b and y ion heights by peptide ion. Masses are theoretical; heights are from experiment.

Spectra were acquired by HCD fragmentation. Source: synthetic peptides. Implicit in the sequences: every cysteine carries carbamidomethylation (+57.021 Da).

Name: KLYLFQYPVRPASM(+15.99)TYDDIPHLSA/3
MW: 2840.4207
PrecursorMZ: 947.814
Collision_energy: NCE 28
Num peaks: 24
242.1863 16 b2
290.1711 5 y3
405.2496 15 b3
427.2299 14 y4
518.3337 14 b4
524.2827 100 y5
637.3668 23 y6
654.8768 9 b10^2
665.4021 13 b5
752.3937 9 y7
793.4607 13 b6
855.9554 9 b14^2
906.4793 7 b15^2
943.4593 29 y17^2
956.5240 17 b7
1024.9910 19 y18^2
1045.5244 6 b17^2
1089.0203 12 y19^2
1103.0378 64 b18^2
1131.5317 6 y10
1159.5800 50 b19^2
1162.5544 20 y20^2
1219.0964 13 y21^2
1300.6282 14 y22^2

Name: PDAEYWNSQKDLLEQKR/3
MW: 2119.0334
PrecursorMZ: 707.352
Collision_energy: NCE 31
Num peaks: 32
175.1190 38 y1
213.0870 100 b2
284.1241 51 b3
303.2139 8 y2
337.2032 3 y5^2
393.7452 5 y6^2
413.1667 46 b4
431.2725 21 y3
451.2587 3 y7^2
515.3062 13 y8^2
560.3151 33 y4
576.2300 21 b5
579.3355 2 y9^2
622.8515 16 y10^2
667.7860 15 b11^2
673.3992 30 y5
679.8730 36 y11^2
724.3281 3 b12^2
762.3093 8 b6
772.9126 56 y12^2
786.4832 28 y6
854.4443 59 y13^2
876.3522 3 b7
901.5101 39 y7
918.9656 28 y14^2
954.4841 64 y15^2
1011.9976 71 y16^2
1029.6051 20 y8
1157.6637 5 y9
1244.6957 8 y10
1358.7386 8 y11
1544.8180 3 y12

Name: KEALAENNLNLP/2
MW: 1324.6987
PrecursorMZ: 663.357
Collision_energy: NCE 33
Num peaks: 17
116.0706 100 y1
229.1547 20 y2
258.1448 6 b2
329.1819 7 b3
378.6980 2 b7^2
435.7194 16 b8^2
442.2660 12 b4
492.2614 8 b9^2
513.3031 12 b5
549.2829 4 b10^2
605.8250 15 b11^2
642.3457 10 b6
756.3887 9 b7
870.4316 37 b8
983.5156 17 b9
1097.5586 34 b10
1210.6426 11 b11

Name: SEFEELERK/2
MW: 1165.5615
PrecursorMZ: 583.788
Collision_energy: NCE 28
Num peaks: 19
147.1128 5 y1
217.0819 60 b2
303.2139 18 y2
337.6952 2 y5^2
364.1503 15 b3
402.2165 2 y6^2
432.2565 15 y3
475.7507 100 y7^2
493.1929 4 b4
510.7353 2 b8^2
540.2720 12 y8^2
545.3406 26 y4
622.2355 5 b5
674.3832 49 y5
735.3196 3 b6
803.4258 52 y6
864.3622 3 b7
950.4942 75 y7
1020.4633 6 b8